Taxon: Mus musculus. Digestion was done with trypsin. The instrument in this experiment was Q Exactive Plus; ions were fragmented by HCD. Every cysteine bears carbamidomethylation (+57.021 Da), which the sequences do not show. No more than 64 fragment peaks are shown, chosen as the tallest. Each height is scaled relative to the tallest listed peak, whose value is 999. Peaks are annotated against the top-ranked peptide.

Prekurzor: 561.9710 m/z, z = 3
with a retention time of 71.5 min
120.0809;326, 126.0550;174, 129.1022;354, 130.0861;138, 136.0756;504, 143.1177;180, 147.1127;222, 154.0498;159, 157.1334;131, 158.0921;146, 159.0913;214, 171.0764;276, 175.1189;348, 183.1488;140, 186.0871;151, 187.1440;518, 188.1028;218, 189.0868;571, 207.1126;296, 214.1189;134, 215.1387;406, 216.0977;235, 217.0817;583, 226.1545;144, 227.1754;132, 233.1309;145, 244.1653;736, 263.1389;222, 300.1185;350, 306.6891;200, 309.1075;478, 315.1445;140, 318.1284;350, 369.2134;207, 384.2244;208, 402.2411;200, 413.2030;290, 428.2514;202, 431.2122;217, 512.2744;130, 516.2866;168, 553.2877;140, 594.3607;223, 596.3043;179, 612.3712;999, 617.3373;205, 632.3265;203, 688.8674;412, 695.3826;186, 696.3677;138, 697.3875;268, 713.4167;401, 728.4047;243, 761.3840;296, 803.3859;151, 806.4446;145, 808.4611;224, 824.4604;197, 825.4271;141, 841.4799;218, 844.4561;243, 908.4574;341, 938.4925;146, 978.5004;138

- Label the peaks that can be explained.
  147.1127,y1 +K
244.1653,y2 +P
612.3712,y6
306.6891,y6++
713.4167,y7 +T
841.4799,y8 +Q
217.0817,b2 +SE
318.1284,b3 +T
431.2122,b4 +L
129.1022,y1-H2O
130.0861,y1-NH3
226.1545,y2-H2O
384.2244,y4-H2O
594.3607,y6-H2O
300.1185,b3-H2O
413.2030,b4-H2O
512.2744,b5-H2O
189.0868,a2
369.2134,TPLG internal
428.2514,TLVN internal

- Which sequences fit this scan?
  SETLVNAQQTPLGTPK, near certain, 99%

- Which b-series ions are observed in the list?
  b2, b3 and b4.